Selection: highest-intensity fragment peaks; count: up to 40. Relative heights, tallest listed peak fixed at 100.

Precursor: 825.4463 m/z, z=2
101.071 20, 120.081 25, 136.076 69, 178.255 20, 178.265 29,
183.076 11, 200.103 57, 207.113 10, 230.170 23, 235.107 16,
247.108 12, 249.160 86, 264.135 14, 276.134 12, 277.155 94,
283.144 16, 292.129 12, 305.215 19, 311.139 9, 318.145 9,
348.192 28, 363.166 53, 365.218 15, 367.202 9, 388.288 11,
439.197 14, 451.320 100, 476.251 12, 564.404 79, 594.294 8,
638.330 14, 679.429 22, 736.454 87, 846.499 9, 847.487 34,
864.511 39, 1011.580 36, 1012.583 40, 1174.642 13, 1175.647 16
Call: LYAQYFQGDLK[+304.2071] [very high]
Modified residues: a TMTpro tag on K11
Theoretical neutral mass: 1648.8785 Da
Precursor mass error: -0.3 ppm
Share of listed intensity explained: 87%
Backbone bonds with an ion: 9 of 10
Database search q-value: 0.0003
Peak labels:
451.320 → y1 +K[+304.2071]
564.404 → y2 +L
679.429 → y3 +D
736.454 → y4 +G
864.511 → y5 +Q
1011.580 → y6 +F
1174.642 → y7 +Y
277.155 → b2 +LY
348.192 → b3 +A
476.251 → b4 +Q
846.499 → y5-18
847.487 → y5-17
249.160 → a2
200.103 → int. AQ
207.113 → int. YA-28
235.107 → int. YA
264.135 → int. QY-28
276.134 → int. FQ
283.144 → int. YF-28
292.129 → int. QY
311.139 → int. YF
363.166 → int. YAQ
439.197 → int. QYF
101.071 → Imm-Q
120.081 → Imm-F
136.076 → Imm-Y
305.215 → tag ion
1012.583 → y6 13C
1175.647 → y7 13C

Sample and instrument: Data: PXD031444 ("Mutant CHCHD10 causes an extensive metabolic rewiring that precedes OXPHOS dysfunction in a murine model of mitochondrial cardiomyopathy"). Sample organism: Mus musculus. Sample conditions: material: heart. The digest was prepared with trypsin. Recorded with HCD fragmentation (instrument: Orbitrap Fusion Lumos).